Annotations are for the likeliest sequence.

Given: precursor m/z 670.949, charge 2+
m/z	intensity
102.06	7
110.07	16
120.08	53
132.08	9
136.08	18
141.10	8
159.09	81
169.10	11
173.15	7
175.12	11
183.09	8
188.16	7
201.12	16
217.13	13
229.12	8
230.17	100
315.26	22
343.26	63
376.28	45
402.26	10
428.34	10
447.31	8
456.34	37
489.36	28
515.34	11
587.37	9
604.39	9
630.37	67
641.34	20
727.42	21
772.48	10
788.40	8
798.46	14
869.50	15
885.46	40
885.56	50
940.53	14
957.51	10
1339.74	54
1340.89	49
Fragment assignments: 230.17 tag ion, 315.26 a(1), 343.26 b(1), 376.28 y(1), 428.34 a(2), 456.34 b(2), 489.36 y(2), 604.39 y(3), 885.56 y(6), 1340.89 parent
Shortlist:
1) (+229.16)-LIPAIDLK(+229.16) (confidence 0.98)
Chemical formula: C58[13C]8H115N11[15N]2O15
Calculated monoisotopic mass: 1339.8845 Da
Share of listed intensity explained: 41%
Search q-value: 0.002
Protein: 1-(5-phosphoribosyl)-5-[(5-phosphoribosylamino)methylideneamino] imidazole-4-carboxamide isomerase (hisA, Q0K692)
Position in protein: 3-10
Protein's organism: Cupriavidus necator
Precursor neutral mass: 1339.883 Da
Residues the ladder does not order: P3-I5

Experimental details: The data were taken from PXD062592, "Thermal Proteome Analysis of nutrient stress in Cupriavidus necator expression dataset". Taxon: Cupriavidus necator H16. The sample: strain: H16; material: cells. Proteolysis: trypsin. Measurements were performed with Q Exactive as the instrument. Fragments with a clear isotope pattern were recalculated as singly charged ions.